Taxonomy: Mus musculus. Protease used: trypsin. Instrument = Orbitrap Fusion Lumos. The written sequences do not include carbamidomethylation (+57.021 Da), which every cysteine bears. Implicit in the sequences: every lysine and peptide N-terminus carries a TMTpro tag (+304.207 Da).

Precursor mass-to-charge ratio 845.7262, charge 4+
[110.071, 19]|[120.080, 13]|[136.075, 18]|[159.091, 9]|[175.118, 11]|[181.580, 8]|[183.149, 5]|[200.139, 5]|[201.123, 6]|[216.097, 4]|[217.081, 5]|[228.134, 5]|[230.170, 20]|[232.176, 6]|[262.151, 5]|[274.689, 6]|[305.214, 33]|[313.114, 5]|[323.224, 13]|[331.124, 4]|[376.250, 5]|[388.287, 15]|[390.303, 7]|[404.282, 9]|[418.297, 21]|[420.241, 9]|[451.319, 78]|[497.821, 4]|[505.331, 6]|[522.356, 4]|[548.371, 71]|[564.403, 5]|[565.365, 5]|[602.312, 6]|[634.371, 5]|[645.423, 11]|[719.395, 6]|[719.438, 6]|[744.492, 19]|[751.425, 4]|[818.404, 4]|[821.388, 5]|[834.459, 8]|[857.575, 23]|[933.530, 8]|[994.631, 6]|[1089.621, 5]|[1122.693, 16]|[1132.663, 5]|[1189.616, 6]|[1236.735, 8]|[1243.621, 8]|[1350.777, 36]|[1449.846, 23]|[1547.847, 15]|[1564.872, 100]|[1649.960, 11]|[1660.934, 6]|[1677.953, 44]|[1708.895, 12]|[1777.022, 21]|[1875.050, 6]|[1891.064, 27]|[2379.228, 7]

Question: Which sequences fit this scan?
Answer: VLQVLHQNNVDLVNIGGTDIVDGNPK (99%)

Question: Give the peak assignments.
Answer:
- 110.07: Imm-H
- 200.14: internal QV-28
- 216.10: internal GGT
- 217.08: internal TD
- 228.13: internal QV
- 274.69: y2^2
- 305.21: whole tag
- 331.12: internal GGTD
- 404.28: b1
- 451.32: y1
- 497.82: b6^2
- 548.37: y2
- 645.42: b3
- 719.44: y4
- 744.49: b4
- 834.46: y5
- 857.58: b5
- 933.53: y6
- 994.63: b6
- 1122.69: b7
- 1236.74: b8
- 1350.78: b9
- 1449.85: b10
- 1547.85: b11-17
- 1564.87: b11
- 1649.96: a12
- 1660.93: b12-17
- 1677.95: b12
- 1777.02: b13
- 1891.06: b14

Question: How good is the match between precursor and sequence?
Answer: By calculation the m/z is 845.7262, which means an error of 0.0 ppm.

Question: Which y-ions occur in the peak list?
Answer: y1, y2, y4, y5 and y6.

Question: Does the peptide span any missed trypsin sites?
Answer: None were missed.

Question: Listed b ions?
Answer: b1, b3, b4, b5, b6, b7, b8, b9, b10, b11, b12, b13 and b14.